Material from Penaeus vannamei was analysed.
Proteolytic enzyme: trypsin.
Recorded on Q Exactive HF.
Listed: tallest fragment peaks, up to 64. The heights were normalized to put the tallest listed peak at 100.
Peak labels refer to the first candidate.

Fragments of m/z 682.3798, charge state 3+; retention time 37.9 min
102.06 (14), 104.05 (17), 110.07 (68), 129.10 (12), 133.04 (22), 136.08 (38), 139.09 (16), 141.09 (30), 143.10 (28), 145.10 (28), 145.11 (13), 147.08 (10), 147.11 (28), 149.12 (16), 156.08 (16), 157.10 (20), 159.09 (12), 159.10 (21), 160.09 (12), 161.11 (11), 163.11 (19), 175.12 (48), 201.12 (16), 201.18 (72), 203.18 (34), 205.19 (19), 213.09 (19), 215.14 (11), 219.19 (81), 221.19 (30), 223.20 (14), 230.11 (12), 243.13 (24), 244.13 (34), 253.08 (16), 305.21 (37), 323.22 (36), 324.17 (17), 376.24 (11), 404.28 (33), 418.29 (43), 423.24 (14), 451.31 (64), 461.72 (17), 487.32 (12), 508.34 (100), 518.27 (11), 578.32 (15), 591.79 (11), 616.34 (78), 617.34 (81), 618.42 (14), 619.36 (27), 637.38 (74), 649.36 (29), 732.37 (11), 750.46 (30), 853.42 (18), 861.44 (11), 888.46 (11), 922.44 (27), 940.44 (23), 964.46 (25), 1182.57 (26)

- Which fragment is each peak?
  - y1 +K[iTRAQ8plex], 451.31
- y2 +G, 508.34
- y3 +E, 637.38
- y4 +L, 750.46
- y17^3, 649.36
- b3 +VSH, 324.17
- b4 +V, 423.24
- b10, 853.42
- b11 +S, 940.44
- b13 +LE, 1182.57
- b13^2, 591.79
- y3-18, 619.36
- b11-18, 922.44
- b11-18^2, 461.72
- b12-18^2, 518.27
- immonium E, 102.06
- immonium H, 110.07

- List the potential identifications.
  VSHVSTGGGASLELLEGK[iTRAQ8plex] 0.99